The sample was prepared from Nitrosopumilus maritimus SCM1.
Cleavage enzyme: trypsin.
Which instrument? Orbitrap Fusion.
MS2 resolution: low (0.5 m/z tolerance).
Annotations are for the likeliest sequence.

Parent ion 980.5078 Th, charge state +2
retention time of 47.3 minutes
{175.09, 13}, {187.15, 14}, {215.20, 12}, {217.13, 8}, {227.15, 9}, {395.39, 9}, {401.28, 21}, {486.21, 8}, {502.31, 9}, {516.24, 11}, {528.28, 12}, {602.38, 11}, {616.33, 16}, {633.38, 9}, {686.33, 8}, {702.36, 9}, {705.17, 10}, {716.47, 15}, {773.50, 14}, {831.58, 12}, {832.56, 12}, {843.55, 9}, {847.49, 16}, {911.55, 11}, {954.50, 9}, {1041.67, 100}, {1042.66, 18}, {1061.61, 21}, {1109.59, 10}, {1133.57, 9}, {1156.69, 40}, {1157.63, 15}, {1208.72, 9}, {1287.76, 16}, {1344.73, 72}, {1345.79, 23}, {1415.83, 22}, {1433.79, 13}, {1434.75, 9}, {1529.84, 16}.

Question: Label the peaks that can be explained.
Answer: y1 +R at 175.09, y3 +LL at 401.28, y4 +T at 502.31, y6 +TL at 716.47, y7 +D at 831.58, y9 +PI at 1041.67, y10 +D at 1156.69, y11 +M at 1287.76, y12 +G at 1344.73, y13 +A at 1415.83, y14 +N at 1529.84, b2 +TL at 215.20, b6 at 616.33, b5-NH3 at 528.28, a2 at 187.15, y9 13C at 1042.66, y10 13C at 1157.63, y12 13C at 1345.79

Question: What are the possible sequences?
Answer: TLSENAGMDPIDTLTLLR
Confidence: 99%

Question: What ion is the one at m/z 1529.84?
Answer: For m/z 1529.84, the assignment is y14: the last 14 residues (NAGMDPIDTLTLLR), charge 1+.

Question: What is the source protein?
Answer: Thermosome (Nmar_1792, A9A3Y8), residues 454 to 471.